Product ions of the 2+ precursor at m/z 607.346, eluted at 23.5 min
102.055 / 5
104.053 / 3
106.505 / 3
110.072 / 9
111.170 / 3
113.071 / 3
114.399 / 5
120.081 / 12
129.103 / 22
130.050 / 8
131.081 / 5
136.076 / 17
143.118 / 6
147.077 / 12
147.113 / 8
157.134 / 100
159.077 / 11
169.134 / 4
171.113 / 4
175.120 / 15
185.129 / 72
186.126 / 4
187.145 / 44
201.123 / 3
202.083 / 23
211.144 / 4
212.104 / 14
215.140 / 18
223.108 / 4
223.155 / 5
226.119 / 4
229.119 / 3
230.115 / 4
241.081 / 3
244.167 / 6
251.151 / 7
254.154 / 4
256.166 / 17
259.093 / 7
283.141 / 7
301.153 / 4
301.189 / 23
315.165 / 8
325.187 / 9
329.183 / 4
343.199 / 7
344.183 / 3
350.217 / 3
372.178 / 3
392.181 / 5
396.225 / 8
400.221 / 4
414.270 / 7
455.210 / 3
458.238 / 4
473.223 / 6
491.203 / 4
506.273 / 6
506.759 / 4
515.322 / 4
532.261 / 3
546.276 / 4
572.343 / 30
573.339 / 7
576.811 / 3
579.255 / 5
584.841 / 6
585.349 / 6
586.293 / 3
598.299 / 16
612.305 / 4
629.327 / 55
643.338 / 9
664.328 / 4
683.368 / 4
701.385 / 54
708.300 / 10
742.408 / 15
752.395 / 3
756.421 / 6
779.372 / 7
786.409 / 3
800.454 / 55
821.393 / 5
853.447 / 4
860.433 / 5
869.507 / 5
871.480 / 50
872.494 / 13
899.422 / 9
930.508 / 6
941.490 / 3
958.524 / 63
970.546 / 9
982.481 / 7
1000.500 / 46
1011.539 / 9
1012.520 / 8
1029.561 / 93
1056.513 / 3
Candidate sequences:
#1 AIASAVEGTLGPK (0.99)
Modifications: none | Elemental formula: C53H92N14O18 | Explained intensity: 51% | Order taken from the database: A1-I2
Ions assigned: 157.134 a2 | 1029.561 y11 | 185.129 b2 | 958.524 y10 | 800.454 y8 | 701.385 y7 | 572.343 y6 | 301.189 y3 | 129.103 y1-H2O | 256.166 b3 | 212.104 ASA-H2O internal | 159.077 AS internal | 325.187 b4-H2O | 147.113 y1 | 396.225 b5-H2O | 343.199 b4 | 414.270 y4 | 244.167 y2 | 143.118 AV-CO internal | 131.081 AS-CO internal | 102.055 imm E | 515.322 y5 | 171.113 AV internal | 329.183 ASAV internal | 683.368 y7-H2O | 230.115 ASA internal | 201.123 VE-CO internal | 229.119 VE internal | 941.490 y10-NH3
Likely also present: TLEELPVEER (2+, m/z 607.82): 175.120 y1 | 215.140 b2 | 344.183 b3 | 473.223 b4 | 629.327 y5 | 742.408 y6 | 1000.500 y8

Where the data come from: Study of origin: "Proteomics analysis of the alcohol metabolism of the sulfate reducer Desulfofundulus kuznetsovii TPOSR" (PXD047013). The sample under study is from Desulfofundulus sp. TPOSR. The sample: strain: TPOSR (DSM 110707); genome: GCF_011393055.1; material: cells; treatment: lactate (20 mM) as electron donor; time: mid-exponential phase. Digested with trypsin. The instrument was Orbitrap Exploris 480, and the fragmentation method was HCD.